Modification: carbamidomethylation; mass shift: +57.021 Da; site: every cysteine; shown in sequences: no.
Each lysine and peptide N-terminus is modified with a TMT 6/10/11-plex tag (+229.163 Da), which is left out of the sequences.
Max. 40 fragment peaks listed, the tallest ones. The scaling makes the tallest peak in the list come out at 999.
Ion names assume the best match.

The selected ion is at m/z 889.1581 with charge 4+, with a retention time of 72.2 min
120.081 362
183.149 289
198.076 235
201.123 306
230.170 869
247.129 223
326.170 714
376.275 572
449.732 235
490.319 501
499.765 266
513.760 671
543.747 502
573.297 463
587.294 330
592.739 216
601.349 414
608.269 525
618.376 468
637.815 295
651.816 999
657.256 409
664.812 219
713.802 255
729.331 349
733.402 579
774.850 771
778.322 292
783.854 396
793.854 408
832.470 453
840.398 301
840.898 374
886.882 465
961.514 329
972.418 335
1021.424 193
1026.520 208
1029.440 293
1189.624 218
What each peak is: {"376.275": "y1", "490.319": "y2", "618.376": "y3", "733.402": "y4", "832.470": "y5", "961.514": "y6", "1189.624": "y8", "592.739": "b7^2", "657.256": "b8^2", "713.802": "b9^2", "778.322": "b10^2", "601.349": "y3-NH3", "543.747": "b7-H3PO4^2", "608.269": "b8-H3PO4^2", "664.812": "b9-H3PO4^2", "729.331": "b10-H3PO4^2", "793.854": "b11-H3PO4^2", "326.170": "PID internal", "230.170": "whole tag"}
Proposed peptide: EREES(+79.97)EDELEEANGNNPIDIEVDQNK (high, 90%)
Modified residues: phosphorylation on S5
Elemental formula: C137[13C]8H232N37[15N]2O62P
Protein match: REST corepressor 1 (RCOR1, Q9UKL0)
Residues: 256-281
Taxon: Homo sapiens
Neutral mass: 3552.603 Da
Residues whose order the peaks leave open: E1-D7, E11-I18, D19-I20

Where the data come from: Sample from Homo sapiens. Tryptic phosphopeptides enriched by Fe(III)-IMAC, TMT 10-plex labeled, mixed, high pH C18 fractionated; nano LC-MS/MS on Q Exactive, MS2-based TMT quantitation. Conditions of this sample: material: biliary tract cancer cells; strain: KKU-100; time: 30 min; extract: Fe(III)-IMAC phosphopeptide enrichment. Enzyme: trypsin. Mass spectrometer: Q Exactive.